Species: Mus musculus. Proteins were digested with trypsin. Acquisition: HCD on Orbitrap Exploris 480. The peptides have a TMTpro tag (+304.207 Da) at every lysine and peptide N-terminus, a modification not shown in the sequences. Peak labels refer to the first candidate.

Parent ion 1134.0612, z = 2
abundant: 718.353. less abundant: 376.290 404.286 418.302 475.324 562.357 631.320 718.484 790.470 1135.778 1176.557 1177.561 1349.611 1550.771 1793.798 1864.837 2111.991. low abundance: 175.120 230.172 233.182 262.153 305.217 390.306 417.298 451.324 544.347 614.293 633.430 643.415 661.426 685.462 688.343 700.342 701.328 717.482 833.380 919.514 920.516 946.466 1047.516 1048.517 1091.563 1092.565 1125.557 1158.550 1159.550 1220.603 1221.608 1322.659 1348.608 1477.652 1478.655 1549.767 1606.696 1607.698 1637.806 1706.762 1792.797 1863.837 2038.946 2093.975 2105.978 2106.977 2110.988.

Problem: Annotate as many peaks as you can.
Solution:
ion	m/z
y7	718.35
b1	404.29
y11 iso1	1177.56
b2	475.32
b3	562.36
a1	376.29
y11	1176.56
y6	631.32
b12 iso1	1550.77
b5	790.47
whole tag	305.22
b4	661.43
y1	175.12
b8 iso1	1092.57
y6-NH3	614.29
precursor-NH3++	1125.56
b8	1091.56
y13	1348.61
y10 iso1	1048.52
b12	1549.77
y10	1047.52
b6 iso1	920.52
b6	919.51
y7-H2O	700.34
y15	1606.70
y14	1477.65
y8	833.38
a4	633.43
y18	1863.84
b9 iso1	1221.61
y11-H2O iso1	1159.55
y9	946.47
y7-NH3	701.33
b9	1220.60
y2	262.15
b4-H2O	643.42
b3-H2O	544.35
y11-H2O	1158.55
y17	1792.80

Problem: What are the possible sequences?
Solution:
  VASVEEGDETLDSPGSQSR: very high